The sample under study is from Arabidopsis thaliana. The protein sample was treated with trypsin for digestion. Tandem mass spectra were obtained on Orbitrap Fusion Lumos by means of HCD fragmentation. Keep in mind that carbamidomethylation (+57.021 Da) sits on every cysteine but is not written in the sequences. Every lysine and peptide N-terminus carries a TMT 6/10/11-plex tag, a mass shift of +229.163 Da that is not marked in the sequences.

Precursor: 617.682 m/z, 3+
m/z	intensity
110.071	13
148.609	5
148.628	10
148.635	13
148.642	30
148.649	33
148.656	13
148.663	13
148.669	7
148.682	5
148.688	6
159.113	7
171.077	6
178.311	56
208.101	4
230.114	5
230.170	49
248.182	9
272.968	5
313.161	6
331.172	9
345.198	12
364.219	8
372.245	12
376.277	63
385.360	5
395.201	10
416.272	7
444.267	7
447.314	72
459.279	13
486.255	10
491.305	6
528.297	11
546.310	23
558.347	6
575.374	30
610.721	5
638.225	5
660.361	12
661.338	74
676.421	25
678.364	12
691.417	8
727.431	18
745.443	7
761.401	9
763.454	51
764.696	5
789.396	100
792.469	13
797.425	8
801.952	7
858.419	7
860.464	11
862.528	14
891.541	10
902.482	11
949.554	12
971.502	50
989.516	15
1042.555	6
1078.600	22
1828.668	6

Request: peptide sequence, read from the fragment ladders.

For the precursor at m/z 617.682 in charge state 3+, the neutral mass is 1850.024 Da.

The y ladder begins at 19.018 (water plus a proton) and is read from the C-terminus:
y1 376.277: +357.259 = K(+229.16)
y2 447.314: +71.037 = A
y3 575.374: +128.060 = Q
y4 676.421: +101.047 = T
y5 763.454: +87.033 = S
y6 862.528: +99.074 = V
y7 949.554: +87.026 = S
The gap from the last y ion to the whole peptide (MH+) is 901.48, which corresponds to an open gap

b-ion ladder, read starting at the N-terminus, from a single proton (1.007):
b2 372.245: +371.238 = perhaps A + A, after taking off the terminal +229.16
b3 459.279: +87.034 = S
b4 546.310: +87.031 = S
b5 661.338: +115.028 = D
b6 789.396: +128.058 = Q
b7 902.482: +113.086 = L/I
b8 989.516: +87.034 = S

Putting the steps together: <371.238>SSDQLSVSTQAK. This is not a full sequence. L = Leu or Ile.

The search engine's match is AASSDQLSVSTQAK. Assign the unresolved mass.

The gap of 371.238 is [+229.1629]-AA, calculated 371.237.
The peptide's calculated mass is 1850.015 Da.

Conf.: 99%
Peak labels: 376.277 [y(1)], 447.314 [y(2)], 575.374 [y(3)], 676.421 [y(4)], 763.454 [y(5)], 862.528 [y(6)], 949.554 [y(7)], 372.245 [b(2)], 459.279 [b(3)], 546.310 [b(4)], 661.338 [b(5)], 789.396 [b(6)], 902.482 [b(7)], 989.516 [b(8)], 558.347 [y(3)-NH3], 745.443 [y(5)-H2O], 528.297 [b(4)-H2O], 971.502 [b(8)-H2O], 761.401 [a(6)], 230.114 [internal TQ], 230.170 [tag ion]